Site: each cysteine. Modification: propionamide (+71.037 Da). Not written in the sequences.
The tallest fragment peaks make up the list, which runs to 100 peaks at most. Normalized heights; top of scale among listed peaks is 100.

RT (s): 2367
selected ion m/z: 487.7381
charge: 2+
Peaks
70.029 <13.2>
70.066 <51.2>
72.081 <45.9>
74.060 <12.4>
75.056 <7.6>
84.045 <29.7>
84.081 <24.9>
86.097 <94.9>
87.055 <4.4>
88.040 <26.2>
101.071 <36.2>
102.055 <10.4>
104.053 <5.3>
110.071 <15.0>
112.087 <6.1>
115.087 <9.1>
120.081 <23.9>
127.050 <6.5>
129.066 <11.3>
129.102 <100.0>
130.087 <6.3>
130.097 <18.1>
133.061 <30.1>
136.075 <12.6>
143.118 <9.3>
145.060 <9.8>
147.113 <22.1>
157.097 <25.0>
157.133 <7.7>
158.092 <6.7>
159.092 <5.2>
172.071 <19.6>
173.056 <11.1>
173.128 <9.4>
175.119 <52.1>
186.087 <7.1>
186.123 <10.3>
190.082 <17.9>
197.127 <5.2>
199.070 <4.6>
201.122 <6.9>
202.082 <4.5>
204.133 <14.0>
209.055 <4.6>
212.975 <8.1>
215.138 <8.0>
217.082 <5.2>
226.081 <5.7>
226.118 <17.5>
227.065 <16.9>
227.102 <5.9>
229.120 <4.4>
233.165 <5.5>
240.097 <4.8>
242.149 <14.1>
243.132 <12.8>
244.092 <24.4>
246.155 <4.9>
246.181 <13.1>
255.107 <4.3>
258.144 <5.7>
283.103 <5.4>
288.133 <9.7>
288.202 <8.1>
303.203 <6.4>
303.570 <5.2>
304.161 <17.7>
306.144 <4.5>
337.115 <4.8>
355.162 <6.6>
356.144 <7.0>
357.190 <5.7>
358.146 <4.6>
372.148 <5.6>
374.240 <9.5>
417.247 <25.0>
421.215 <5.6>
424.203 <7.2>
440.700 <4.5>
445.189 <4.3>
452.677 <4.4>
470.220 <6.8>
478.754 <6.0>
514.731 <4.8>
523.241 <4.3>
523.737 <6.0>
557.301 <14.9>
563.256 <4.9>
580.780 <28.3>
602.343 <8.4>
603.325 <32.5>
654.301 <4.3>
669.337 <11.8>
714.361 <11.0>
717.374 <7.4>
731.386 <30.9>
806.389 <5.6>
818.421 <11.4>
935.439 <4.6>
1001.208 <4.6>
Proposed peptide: DQQWLER
Posterior probability: 0.95
Alternative assignments: none
Mods: none
Molecular formula: C42H63N13O14
Calculated mass: 973.4617 Da
Backbone bonds with an ion: 5 of 6
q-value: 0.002
Protein's organism: Bos taurus
Assignments:
84.045	Imm-E-H2O
86.097	Imm-L/I
88.040	a1
101.071	Imm-Q
102.055	Imm-E
112.087	Imm-R-NH3
158.092	y1-NH3
159.092	Imm-W
175.119	y1
226.081	b2-H2O
227.065	b2-NH3
244.092	b2
304.161	y2
357.190	y5-H2O++
372.148	b3
417.247	y3
421.215	y6-H2O++
603.325	y4
714.361	y5-NH3
731.386	y5

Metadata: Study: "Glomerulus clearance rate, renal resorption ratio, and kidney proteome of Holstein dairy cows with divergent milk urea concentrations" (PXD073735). The material is from Bos taurus. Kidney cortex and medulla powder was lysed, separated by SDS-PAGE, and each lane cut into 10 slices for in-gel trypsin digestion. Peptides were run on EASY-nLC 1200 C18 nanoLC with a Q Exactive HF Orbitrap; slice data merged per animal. The sample: strain: German Holstein; material: kidney cortex and medulla; medium: total mixed ration, 15% crude protein. Protein cleavage by trypsin. Instrument for these spectra: Q Exactive HF.